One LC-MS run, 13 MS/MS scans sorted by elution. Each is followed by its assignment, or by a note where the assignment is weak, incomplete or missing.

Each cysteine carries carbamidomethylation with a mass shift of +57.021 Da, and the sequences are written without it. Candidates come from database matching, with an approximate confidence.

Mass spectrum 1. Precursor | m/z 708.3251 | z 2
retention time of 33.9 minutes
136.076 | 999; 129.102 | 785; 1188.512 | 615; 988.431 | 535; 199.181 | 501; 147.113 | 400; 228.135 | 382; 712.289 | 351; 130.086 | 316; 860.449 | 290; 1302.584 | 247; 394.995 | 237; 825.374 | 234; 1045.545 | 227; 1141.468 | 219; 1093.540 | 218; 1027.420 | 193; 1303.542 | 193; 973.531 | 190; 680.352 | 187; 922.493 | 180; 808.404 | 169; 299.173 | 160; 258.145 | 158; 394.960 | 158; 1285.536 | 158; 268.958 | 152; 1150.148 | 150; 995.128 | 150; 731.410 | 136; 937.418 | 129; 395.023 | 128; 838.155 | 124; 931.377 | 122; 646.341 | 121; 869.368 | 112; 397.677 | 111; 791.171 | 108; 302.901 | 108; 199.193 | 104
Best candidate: LNAEYIGEDNQK and a sodium ion in place of a proton (+21.982 Da), position not fixed by the fragments (90%)
Annotation: 147.113 is y1 +K, 712.289 is y6, 825.374 is y7 +I, 988.431 is y8 +Y, 1188.512 is y10 +AE, 228.135 is b2 +LN, 299.173 is b3 +A, 1141.468 is b10, 129.102 is y1-H2O, 130.086 is y1-NH3, 258.145 is y2-NH3, 1285.536 is y11-NH3, 136.076 is Y immonium

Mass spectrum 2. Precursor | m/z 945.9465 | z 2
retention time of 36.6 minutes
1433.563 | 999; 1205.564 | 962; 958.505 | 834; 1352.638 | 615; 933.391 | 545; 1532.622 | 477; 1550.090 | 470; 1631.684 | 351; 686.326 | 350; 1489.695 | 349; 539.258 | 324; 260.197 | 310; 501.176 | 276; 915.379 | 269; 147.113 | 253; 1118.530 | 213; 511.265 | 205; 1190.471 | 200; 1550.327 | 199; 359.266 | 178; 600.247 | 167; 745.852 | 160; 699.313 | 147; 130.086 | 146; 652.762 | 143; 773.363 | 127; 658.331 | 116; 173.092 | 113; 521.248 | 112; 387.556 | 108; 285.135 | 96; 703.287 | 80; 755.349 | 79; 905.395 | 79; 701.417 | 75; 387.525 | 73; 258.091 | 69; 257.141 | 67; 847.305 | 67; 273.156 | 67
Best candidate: TATQHFSCPCGGEVVLK (99%)
Molecular formula: C80H127N23O26S2; Protein: Uncharacterized protein (FUT82_06705, A0A0B7GTJ3)
Annotation: 147.113 is y1 +K, 260.197 is y2 +L, 359.266 is y3 +V, 701.417 is y7, 958.505 is y9 +PC, 1118.530 is y10 +C, 1205.564 is y11 +S, 1352.638 is y12 +F, 1489.695 is y13 +H, 173.092 is b2 +TA, 539.258 is b5 +TQH, 686.326 is b6 +F, 773.363 is b7 +S, 933.391 is b8 +C, 1190.471 is b10 +PC, 652.762 is b12^2+ +GG, 1433.563 is b13 +E, 1532.622 is b14 +V, 1631.684 is b15 +V, 130.086 is y1-NH3, 521.248 is b5-H2O, 755.349 is b7-H2O, 915.379 is b8-H2O, 511.265 is a5, 658.331 is a6, 905.395 is a8, 257.141 is int HF-CO, 258.091 is int CP, 285.135 is int HF, 501.176 is int PCGGE, 600.247 is int PCGGEV

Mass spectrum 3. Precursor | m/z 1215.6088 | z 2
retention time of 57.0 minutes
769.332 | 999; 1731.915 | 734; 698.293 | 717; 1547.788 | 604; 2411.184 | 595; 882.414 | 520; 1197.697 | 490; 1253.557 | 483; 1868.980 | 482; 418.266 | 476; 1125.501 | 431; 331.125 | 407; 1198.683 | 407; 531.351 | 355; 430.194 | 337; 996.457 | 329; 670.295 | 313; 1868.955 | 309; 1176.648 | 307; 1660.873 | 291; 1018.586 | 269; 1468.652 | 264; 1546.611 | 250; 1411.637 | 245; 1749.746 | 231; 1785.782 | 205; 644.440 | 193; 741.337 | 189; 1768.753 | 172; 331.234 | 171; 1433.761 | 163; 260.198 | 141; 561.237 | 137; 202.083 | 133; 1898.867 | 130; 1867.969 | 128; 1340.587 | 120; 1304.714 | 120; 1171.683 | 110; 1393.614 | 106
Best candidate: SNEVMHALNEQSAGSTQ[+0.9840]ILSAIK isolated at M+1 (90%)
Molecular formula: C101H169N29O38S; Protein: Methyl-accepting chemotaxis protein (FUT82_16140, A0A0B7GWI5)
Annotation: 260.198 is y2 +IK, 331.234 is y3 +A, 418.266 is y4 +S, 531.351 is y5 +L, 644.440 is y6 +I, 1018.586 is y10, 1176.648 is y12 +SA, 1304.714 is y13 +Q, 1433.761 is y14 +E, 1547.788 is y15 +N, 1660.873 is y16 +L, 1731.915 is y17 +A, 1868.980 is y18 +H, 202.083 is b2 +SN, 331.125 is b3 +E, 430.194 is b4 +V, 561.237 is b5 +M, 698.293 is b6 +H, 769.332 is b7 +A, 882.414 is b8 +L, 996.457 is b9 +N, 1125.501 is b10 +E, 1253.557 is b11 +Q, 1340.587 is b12 +S, 1411.637 is b13 +A, 1468.652 is b14 +G, 1785.782 is b17 +STQ[+0.9840], 1898.867 is b18 +I, 1393.614 is b13-H2O, 1768.753 is b17-NH3, 670.295 is a6, 741.337 is a7

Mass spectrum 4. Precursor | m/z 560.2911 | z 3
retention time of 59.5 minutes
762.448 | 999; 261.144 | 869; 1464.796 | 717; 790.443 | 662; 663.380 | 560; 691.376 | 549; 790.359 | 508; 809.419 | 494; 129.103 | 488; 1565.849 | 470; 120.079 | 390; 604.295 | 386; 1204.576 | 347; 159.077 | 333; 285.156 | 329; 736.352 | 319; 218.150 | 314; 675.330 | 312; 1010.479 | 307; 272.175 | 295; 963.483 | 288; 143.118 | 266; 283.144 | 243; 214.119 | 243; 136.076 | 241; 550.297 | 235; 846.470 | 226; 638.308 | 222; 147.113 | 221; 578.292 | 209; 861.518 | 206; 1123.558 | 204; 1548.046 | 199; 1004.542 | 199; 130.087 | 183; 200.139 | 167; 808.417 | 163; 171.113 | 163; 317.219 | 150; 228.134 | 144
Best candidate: no reliable match

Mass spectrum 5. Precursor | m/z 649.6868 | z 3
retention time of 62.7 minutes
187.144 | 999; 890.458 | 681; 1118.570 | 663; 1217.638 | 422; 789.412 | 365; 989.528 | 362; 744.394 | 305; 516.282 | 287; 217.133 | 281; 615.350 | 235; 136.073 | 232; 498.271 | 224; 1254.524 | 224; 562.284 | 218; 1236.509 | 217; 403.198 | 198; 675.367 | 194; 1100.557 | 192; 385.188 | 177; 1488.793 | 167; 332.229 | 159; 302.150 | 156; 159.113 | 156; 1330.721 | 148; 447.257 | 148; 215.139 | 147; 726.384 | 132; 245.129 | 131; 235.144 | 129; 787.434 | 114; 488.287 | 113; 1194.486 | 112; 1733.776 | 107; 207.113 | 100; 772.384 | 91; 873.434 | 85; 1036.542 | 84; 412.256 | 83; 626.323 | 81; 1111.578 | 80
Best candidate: TLPFGTLVEVTNLDN[+0.9840]GKK (98%)
Molecular formula: C87H143N21O29; Protein: Probable endolytic peptidoglycan transglycosylase RlpA (rlpA, A0A0B7H2L3)
Annotation: 332.229 is y3 +GKK, 447.257 is y4 +N[+0.9840], 562.284 is y5 +D, 675.367 is y6 +L, 789.412 is y7 +N, 890.458 is y8 +T, 989.528 is y9 +V, 1118.570 is y10 +E, 1217.638 is y11 +V, 1330.721 is y12 +L, 1488.793 is y14 +GT, 215.139 is b2 +TL, 516.282 is b5 +PFG, 772.384 is y7-NH3, 873.434 is y8-NH3, 1100.557 is y10-H2O, 498.271 is b5-H2O, 187.144 is a2, 488.287 is a5, 217.133 is int PF-CO, 245.129 is int PF, 302.150 is int PFG, 403.198 is int PFGT, 615.350 is int PFGTLV

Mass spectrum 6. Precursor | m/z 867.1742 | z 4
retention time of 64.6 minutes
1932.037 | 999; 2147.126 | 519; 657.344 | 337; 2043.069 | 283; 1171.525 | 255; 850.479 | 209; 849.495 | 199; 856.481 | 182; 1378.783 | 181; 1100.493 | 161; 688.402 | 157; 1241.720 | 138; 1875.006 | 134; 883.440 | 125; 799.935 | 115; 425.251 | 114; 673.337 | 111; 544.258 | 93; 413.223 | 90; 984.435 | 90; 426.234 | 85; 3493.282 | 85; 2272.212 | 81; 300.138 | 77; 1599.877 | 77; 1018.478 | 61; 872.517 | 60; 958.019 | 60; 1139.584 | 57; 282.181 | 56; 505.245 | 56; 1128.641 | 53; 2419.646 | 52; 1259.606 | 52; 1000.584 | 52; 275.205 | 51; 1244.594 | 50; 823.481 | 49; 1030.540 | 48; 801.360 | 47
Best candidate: IPAMPFPECGAM[+15.9949]SQGYIGYHLQQAIGNELKK isolated at M+1 (95%)
Molecular formula: C154H238N40O45S3; Protein: Carbamate kinase (yqeA, A0A0B7GV03)
Annotation: 275.205 is y2 +KK, 688.402 is y6, 872.517 is y8 +AI, 1000.584 is y9 +Q, 1128.641 is y10 +Q, 1241.720 is y11 +L, 1378.783 is y12 +H, 799.935 is y14^2+ +GY, 856.481 is y15^2+ +I, 1875.006 is y16 +Y, 1932.037 is y17 +G, 1030.540 is y18^2+ +Q, 2147.126 is y19 +S, 282.181 is b3 +IPA, 413.223 is b4 +M, 657.344 is b6 +PF, 883.440 is b8 +PE, 1100.493 is b10 +CG, 1171.525 is b11 +A, 958.019 is y17-NH3^2+, 2043.069 is y18-NH3, 300.138 is int PAM, 544.258 is int PAMPF

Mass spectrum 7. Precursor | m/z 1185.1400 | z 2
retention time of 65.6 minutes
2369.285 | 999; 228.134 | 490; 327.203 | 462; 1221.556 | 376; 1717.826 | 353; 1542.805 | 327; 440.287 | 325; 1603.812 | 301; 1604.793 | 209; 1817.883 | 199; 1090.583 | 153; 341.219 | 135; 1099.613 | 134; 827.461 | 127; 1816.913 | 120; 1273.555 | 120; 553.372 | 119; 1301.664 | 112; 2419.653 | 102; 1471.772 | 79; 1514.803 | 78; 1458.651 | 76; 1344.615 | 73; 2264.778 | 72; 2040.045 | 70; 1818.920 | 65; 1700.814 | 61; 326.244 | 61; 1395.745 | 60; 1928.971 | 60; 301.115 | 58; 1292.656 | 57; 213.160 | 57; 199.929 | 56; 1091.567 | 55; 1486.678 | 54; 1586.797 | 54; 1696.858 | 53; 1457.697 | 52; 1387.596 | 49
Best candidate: VQVLIVNPVDSDAVAPAVNDAIK with a sodium ion in place of a proton (+21.982 Da); the site is not settled (40%); alternatively something else (60%)
Annotation: 827.461 is y8, 1603.812 is y16, 1717.826 is y17 +N, 1816.913 is y18 +V, 228.134 is b2 +VQ, 327.203 is b3 +V, 440.287 is b4 +L, 553.372 is b5 +I, 1099.613 is b10, 1301.664 is b12 +SD, 1471.772 is b14 +AV, 1542.805 is b15 +A, 1586.797 is y16-NH3, 1700.814 is y17-NH3, 2369.285 is parent, 213.160 is int VL, 301.115 is int NDA, 326.244 is int VLI, 341.219 is int QVL

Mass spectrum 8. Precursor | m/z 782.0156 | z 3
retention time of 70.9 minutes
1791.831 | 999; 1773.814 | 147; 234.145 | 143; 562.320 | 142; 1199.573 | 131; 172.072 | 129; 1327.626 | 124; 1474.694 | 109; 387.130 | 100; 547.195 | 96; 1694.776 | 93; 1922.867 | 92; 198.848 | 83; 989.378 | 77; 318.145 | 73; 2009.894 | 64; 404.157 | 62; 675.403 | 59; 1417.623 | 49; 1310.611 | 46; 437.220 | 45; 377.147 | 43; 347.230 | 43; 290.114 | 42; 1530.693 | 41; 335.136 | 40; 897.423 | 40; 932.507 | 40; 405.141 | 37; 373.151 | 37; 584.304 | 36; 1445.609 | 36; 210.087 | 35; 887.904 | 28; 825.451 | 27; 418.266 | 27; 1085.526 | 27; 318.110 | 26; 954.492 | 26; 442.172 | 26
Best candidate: GNYSMPGYFQNMEQIGSALSK and a sodium ion in place of a proton (+21.982 Da), position not fixed by the fragments (90%)
Annotation: 234.145 is y2 +SK, 347.230 is y3 +L, 418.266 is y4 +A, 562.320 is y6 +GS, 675.403 is y7 +I, 954.492 is y9 +E[+21.9819]Q, 1085.526 is y10 +M, 1199.573 is y11 +N, 1327.626 is y12 +Q, 1474.694 is y13 +F, 1694.776 is y15 +GY, 1791.831 is y16 +P, 1922.867 is y17 +M, 2009.894 is y18 +S, 172.072 is b2 +GN, 335.136 is b3 +Y, 1310.611 is y12-NH3, 1773.814 is y16-H2O, 887.904 is y16-NH3^2+, 318.110 is b3-NH3, 404.157 is b4-H2O, 405.141 is b4-NH3, 318.145 is int PGY, 373.151 is int SMPG

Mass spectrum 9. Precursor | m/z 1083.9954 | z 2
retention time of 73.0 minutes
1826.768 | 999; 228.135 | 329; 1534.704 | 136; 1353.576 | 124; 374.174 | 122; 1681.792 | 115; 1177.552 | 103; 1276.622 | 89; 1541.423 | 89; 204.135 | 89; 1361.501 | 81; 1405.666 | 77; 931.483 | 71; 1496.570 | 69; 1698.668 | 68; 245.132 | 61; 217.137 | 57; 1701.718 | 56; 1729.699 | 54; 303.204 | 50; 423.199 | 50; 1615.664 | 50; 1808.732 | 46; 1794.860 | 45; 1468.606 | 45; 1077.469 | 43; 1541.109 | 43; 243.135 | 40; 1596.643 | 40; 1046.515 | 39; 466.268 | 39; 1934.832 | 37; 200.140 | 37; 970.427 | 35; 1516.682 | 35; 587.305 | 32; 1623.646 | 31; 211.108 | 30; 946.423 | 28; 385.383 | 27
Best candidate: INIPNFDEFMQNSEYVGK + a sodium ion in place of a proton (+21.982 Da) (site open) (90%)
Protein: LysM domain protein (FUT82_15720, A0A0B7H2T3)
Annotation: 204.135 is y2 +GK, 303.204 is y3 +V, 466.268 is y4 +Y, 946.423 is y8, 1077.469 is y9 +M, 1353.576 is y11 +EF, 1468.606 is y12 +D, 1615.664 is y13 +F, 1729.699 is y14 +N, 1826.768 is y15 +P, 970.427 is y16^2+ +I, 228.135 is b2 +IN, 1701.718 is b14, 211.108 is b2-NH3, 200.140 is a2

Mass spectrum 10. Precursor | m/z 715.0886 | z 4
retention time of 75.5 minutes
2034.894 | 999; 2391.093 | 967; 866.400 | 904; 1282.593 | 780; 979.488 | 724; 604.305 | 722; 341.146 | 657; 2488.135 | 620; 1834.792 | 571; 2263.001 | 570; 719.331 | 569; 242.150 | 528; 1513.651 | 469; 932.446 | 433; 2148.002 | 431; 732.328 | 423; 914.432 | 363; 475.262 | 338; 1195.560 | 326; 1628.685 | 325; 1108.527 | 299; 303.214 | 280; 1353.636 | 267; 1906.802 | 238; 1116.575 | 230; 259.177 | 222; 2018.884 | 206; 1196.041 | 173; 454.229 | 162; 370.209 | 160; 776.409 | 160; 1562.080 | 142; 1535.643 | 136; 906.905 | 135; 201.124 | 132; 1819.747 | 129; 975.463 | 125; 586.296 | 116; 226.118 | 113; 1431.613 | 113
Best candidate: unassigned

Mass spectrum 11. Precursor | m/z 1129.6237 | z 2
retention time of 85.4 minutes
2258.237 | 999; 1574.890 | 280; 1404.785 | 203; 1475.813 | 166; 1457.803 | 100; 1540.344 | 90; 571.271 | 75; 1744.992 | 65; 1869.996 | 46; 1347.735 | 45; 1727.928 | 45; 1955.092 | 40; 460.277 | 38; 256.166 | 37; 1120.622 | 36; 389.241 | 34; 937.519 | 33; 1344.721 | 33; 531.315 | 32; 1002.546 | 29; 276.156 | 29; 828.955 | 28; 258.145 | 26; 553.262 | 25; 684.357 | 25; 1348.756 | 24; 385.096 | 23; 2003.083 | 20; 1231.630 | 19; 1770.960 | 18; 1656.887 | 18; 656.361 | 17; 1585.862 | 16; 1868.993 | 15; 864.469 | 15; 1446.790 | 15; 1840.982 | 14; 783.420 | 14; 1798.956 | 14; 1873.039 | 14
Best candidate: unidentified

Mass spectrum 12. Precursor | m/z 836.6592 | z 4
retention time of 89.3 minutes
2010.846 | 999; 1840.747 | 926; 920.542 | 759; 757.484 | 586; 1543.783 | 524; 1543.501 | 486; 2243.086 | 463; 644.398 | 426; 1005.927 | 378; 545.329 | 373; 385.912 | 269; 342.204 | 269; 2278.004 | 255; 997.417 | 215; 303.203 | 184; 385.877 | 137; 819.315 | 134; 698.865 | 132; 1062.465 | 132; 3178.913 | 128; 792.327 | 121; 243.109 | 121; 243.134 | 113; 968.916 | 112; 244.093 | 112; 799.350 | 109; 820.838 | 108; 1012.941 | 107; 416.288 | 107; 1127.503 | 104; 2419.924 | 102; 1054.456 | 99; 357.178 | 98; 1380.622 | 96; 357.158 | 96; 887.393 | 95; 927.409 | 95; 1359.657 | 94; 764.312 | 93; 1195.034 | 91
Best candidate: AVNGANVTCTIASDNVQGAELATQYLVELVGK with a calcium ion in place of two protons (+37.947 Da) (unlocalised) (40%); alternatively something else (60%)
Annotation: 303.203 is y3 +VGK, 416.288 is y4 +L, 545.329 is y5 +E, 644.398 is y6 +V, 757.484 is y7 +L, 920.542 is y8 +Y, 2243.086 is y21, 1359.657 is y25^2+, 887.393 is b9, 2010.846 is b20, 2278.004 is b23-H2O, 243.109 is int NGA, 243.134 is int EL, 342.204 is int LVE

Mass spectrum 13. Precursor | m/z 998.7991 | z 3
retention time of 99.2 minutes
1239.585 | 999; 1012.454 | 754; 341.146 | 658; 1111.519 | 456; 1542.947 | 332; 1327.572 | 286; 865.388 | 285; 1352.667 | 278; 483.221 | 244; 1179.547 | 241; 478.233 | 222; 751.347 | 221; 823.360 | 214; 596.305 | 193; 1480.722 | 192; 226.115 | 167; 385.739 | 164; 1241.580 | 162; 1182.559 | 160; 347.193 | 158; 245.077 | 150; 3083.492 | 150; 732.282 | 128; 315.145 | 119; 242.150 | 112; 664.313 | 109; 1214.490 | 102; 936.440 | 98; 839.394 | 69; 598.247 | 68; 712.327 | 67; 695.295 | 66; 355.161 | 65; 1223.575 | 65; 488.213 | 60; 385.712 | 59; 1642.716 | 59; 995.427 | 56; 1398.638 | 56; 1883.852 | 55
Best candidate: EDFPQDPQEQLWGAIGAVFNSWMAEK isolated at M+1 (99%)
Molecular formula: C136H193N33O42S; Protein: Pyruvate, phosphate dikinase (ppdK, A0A0B7GVS2)
Annotation: 347.193 is y3 +AEK, 478.233 is y4 +M, 664.313 is y5 +W, 751.347 is y6 +S, 865.388 is y7 +N, 1012.454 is y8 +F, 1111.519 is y9 +V, 1182.559 is y10 +A, 1239.585 is y11 +G, 1352.667 is y12 +I, 1480.722 is y14 +GA, 245.077 is b2 +ED, 732.282 is b6, 1214.490 is b10, 1327.572 is b11 +L, 995.427 is y8-NH3, 242.150 is int QL, 315.145 is int WGA, 341.146 is int PQD, 355.161 is int PQE, 483.221 is int PQEQ, 488.213 is int DFPQ, 596.305 is int PQEQL, 695.295 is int PQDPQE

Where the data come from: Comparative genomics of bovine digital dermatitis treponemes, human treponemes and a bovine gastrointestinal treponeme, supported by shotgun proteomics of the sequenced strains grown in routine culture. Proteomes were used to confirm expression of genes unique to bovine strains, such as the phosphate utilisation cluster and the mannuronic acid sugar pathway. Sample conditions: organism: Treponema phagedenis; material: cell pellet. Protease: trypsin. Run on Q Exactive.